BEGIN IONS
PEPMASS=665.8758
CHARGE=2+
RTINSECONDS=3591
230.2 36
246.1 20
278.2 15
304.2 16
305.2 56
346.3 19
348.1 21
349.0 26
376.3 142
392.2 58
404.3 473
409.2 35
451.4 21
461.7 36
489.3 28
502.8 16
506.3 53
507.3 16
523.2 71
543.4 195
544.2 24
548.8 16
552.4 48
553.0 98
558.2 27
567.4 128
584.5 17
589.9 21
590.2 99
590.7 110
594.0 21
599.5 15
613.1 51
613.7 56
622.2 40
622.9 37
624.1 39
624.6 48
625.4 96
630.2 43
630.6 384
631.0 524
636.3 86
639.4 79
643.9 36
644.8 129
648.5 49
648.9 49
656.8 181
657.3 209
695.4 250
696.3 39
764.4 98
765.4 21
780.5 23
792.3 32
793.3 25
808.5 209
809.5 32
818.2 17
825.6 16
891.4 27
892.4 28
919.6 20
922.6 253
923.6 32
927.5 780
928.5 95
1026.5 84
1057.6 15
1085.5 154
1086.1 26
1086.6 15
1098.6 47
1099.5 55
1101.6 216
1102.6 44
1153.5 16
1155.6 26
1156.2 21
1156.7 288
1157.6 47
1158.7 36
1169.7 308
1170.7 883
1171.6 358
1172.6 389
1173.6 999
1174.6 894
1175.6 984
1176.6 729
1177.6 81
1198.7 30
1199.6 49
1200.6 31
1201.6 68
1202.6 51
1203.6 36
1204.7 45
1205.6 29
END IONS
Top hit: [TMTpro]-VYQINYAR, probability 0.99
Intensity explained: 27%
Species: Streptomyces formicae
Precursor neutral mass: 1329.737 Da
Stretches of unproven order: none
Ions assigned: a1 at 376.3; y3-NH3 at 392.2; b1 at 404.3; y3 at 409.2; y4-NH3 at 506.3; y4-NH3 iso1 at 507.3; y4 at 523.2; b2 at 567.4; y5 at 636.3; prec-H2O^2 at 656.8; b3 at 695.4; b3 iso1 at 696.3; y6 at 764.4; y6 iso1 at 765.4; a4 at 780.5; b4 at 808.5; b4 iso1 at 809.5; b5 at 922.6; b5 iso1 at 923.6; y7 at 927.5; y7 iso1 at 928.5; b6 at 1085.5; b7 at 1156.7; b7 iso1 at 1157.6

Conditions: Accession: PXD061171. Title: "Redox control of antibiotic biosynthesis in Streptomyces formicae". The specimen is from Streptomyces formicae. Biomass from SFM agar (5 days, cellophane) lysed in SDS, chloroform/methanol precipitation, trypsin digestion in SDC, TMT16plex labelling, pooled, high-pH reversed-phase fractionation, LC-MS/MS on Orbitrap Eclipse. Sample details: material: whole-cell biomass; medium: SFM agar; time: 5 days growth. The digest was prepared with trypsin. Mass spectrometer Orbitrap Eclipse, fragmentation CID. The fragment scans are low resolution (about ±0.5 m/z).